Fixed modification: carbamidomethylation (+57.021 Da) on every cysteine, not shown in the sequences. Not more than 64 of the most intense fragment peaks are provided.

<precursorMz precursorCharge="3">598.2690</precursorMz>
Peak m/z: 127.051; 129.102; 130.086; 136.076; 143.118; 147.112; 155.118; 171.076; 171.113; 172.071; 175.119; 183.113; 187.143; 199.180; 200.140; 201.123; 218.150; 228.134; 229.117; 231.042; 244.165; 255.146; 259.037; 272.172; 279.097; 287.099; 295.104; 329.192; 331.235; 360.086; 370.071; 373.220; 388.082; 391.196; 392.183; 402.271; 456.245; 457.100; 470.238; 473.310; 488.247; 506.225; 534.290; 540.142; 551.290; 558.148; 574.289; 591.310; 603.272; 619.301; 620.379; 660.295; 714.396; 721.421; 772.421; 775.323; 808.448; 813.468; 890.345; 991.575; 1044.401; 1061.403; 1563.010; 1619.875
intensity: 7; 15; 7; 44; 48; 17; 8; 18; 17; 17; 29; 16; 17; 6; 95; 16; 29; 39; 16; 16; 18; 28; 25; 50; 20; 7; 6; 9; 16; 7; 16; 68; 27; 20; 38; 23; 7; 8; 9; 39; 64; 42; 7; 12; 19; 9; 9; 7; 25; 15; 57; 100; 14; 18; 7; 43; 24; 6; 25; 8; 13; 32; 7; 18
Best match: NLYDLLGNDDGDDTPR (confidence 99%)
Elemental formula: C74H113N21O31; Precursor error: -3.3 ppm; Matched intensity: 62%; Cleavages seen: 13 of 15; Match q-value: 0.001; Organism: Verticillium dahliae
Peak labels:
Imm-Y 136.08
internal-LG-CO 143.12
internal-LG 171.11
internal-GN 172.07
y1+ 175.12
a2+ 200.14
internal-DL-CO 201.12
b2+ 228.13
internal-DL 229.12
y2-NH3+ 255.15
y2+ 272.17
internal-YD 279.10
internal-GND 287.10
y3+ 373.22
b3+ 391.20
internal-LYD 392.18
y4-H2O+ 470.24
y4+ 488.25
b4+ 506.23
a5+ 591.31
y5+ 603.27
b5+ 619.30
y6+ 660.30
y7+ 775.32
y8+ 890.35
y10-NH3+ 1044.40
y10+ 1061.40

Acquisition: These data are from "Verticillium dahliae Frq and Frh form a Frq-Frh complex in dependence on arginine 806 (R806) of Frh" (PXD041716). The sample was taken from Verticillium dahliae JR2. Mycelia grown 2 days in simulated xylem medium in light; GFP-trap pull-down; chloroform-methanol extraction; trypsin digestion with RapiGest; StageTip cleanup; LC-MS/MS on Q Exactive HF (HCD); MaxQuant/Perseus label-free analysis. The peptides result from digestion with trypsin. Instrument | Q Exactive HF. Fragment peaks have been charge-reduced to 1+ wherever their charge could be determined.